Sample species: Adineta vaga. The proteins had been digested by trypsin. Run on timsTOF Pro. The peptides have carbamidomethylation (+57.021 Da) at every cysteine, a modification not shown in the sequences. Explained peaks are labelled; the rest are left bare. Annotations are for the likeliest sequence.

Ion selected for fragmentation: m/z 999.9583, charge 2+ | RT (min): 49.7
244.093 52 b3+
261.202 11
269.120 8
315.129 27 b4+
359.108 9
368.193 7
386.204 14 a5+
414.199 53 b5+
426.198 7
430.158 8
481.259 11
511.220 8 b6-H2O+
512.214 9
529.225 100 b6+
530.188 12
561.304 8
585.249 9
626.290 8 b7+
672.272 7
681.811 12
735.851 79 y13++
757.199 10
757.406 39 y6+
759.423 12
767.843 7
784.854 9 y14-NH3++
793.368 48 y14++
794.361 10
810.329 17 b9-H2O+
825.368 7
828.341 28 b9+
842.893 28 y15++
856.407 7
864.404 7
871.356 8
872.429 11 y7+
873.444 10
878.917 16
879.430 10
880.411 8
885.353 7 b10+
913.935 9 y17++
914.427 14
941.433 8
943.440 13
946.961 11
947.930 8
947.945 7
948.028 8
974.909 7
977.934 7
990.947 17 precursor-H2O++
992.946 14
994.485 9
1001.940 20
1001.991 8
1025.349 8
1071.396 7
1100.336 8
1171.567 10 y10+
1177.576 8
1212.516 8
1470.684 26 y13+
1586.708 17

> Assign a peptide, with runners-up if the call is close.
1. DGAAVDPDSGLEDTCHVLK (confident)